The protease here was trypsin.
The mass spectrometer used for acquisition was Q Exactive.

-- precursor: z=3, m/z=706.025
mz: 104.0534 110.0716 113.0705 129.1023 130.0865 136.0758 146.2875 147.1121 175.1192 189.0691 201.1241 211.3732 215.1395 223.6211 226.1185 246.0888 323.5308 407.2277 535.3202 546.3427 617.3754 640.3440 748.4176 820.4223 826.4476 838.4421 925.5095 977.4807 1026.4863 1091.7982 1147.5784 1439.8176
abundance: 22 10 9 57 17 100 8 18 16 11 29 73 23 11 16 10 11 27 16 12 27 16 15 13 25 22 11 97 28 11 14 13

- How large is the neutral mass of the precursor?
  Multiplying (m/z − 1.00728) by 3 gives a neutral mass of 2115.053 Da.

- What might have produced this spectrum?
  RILYAMNDLGMTSDKPYK
Reliability: secure, 99%
Other candidates: nothing close

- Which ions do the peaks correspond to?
  147.1121 = y1, 407.2277 = y3, 535.3202 = y4, 838.4421 = y7, 1026.4863 = y9, 546.3427 = b4, 617.3754 = b5, 748.4176 = b6, 977.4807 = b8, 1147.5784 = b10, 129.1023 = y1-H2O, 130.0865 = y1-NH3, 820.4223 = y7-H2O, 189.0691 = GM internal, 246.0888 = MN internal, 104.0534 = immonium M, 136.0758 = immonium Y

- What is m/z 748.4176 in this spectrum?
  The peak at m/z 748.4176 is b6: the first 6 residues (RILYAM), charge 1+.

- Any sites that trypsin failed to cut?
  1 missed: after R1.

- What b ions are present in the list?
  b4, b5, b6, b8 and b10.